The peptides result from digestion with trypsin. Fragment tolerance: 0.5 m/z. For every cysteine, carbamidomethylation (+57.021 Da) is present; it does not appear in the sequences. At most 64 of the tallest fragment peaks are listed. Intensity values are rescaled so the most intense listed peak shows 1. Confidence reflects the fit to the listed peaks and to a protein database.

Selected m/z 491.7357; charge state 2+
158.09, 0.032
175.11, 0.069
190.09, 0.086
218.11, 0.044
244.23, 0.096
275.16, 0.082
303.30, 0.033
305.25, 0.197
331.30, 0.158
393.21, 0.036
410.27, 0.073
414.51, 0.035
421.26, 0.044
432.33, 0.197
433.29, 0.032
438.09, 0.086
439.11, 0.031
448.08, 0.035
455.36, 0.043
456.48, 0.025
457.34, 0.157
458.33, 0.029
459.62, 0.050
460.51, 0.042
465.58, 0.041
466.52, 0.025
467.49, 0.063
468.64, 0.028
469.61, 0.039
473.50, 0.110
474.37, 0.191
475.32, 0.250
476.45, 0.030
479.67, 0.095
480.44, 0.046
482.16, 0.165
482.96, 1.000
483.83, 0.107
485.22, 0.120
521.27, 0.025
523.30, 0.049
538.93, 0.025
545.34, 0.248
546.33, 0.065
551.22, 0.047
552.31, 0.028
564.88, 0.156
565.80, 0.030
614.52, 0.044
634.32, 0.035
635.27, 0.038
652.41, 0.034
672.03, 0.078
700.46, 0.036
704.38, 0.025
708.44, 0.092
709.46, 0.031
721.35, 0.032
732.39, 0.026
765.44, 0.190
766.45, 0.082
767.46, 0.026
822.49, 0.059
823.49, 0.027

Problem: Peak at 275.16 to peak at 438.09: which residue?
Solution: The residue matching the gap of 162.93 is tyrosine (Y), residue mass 163.06.

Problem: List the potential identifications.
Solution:
1. CGGYLTSPK (confidence 0.99)

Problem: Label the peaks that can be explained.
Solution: {"190.09": "a2", "218.11": "b2", "244.23": "y2", "275.16": "b3", "331.30": "y3", "432.33": "y4", "433.29": "y4 isotope", "438.09": "b4", "439.11": "b4 isotope", "482.96": "precursor-18^2", "523.30": "a5", "545.34": "y5", "546.33": "y5 isotope", "551.22": "b5", "634.32": "b6-18", "652.41": "b6", "708.44": "y6", "709.46": "y6 isotope", "721.35": "b7-18", "765.44": "y7", "766.45": "y7 isotope", "822.49": "y8", "823.49": "y8 isotope"}

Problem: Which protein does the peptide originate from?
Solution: CUB domain-containing protein (A0A8W8LD51), residues 322 to 330.

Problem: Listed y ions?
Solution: y2, y3, y4, y5, y6, y7 and y8.

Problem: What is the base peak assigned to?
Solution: m/z 482.96 represents precursor-18^2, namely the whole peptide after loss of water.